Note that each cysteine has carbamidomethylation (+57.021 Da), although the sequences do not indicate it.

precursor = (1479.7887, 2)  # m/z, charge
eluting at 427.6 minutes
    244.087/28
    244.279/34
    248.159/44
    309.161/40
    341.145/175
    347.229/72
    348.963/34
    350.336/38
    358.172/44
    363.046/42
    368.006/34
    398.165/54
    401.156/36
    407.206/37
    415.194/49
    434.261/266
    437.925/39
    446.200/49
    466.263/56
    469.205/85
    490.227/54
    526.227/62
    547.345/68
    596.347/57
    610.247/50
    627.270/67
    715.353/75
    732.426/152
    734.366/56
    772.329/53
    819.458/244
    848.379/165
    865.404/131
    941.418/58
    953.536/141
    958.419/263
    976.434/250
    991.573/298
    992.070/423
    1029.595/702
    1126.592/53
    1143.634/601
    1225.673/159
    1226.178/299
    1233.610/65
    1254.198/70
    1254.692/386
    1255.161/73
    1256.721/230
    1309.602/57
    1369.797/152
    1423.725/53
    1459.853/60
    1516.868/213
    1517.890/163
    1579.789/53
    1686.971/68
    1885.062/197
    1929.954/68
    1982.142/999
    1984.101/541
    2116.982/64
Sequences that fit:
- YSVTGPGADQPPTGIFIINPISGQLSVTK isolated at M+1 [0.90]
Mods: none
Chemical formula: C134H213N33O42
Calculated mass: 2956.5546 Da
Intensity explained: 74%
Species: Homo sapiens
Precursor neutral mass: 2957.563 Da (M+1 peak)
Residues whose order the peaks leave open: Y1-T4, P6-D9, P12-T13, G14-I15, P20-I21, G23-Q24, T28-K29
Peak identities:
mz,ion
248.159,y2
341.145,DQP internal
347.229,y3
434.261,y4
466.263,PPTGI internal
469.205,PGADQ internal
490.227,b5-H2O
547.345,y5
715.353,b8-H2O
732.426,y7
819.458,y8
848.379,b9
958.419,b10-H2O
976.434,b10
991.573,y19²⁺
992.070,y19²⁺+i
1029.595,y10
1126.592,y11-NH3
1143.634,y11
1225.673,y24²⁺
1226.178,y24²⁺+i
1254.198,y25²⁺
1254.692,y25²⁺+i
1256.721,y12
1369.797,y13
1516.868,y14
1686.971,y16
1885.062,y18
1982.142,y19

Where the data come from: Biological source: Homo sapiens. Sample details: material: cell lysate tryptic digest; method: 1D RP UHPLC-MS/MS, 600 min gradient. For digestion, trypsin was used. Fragmentation technique: HCD.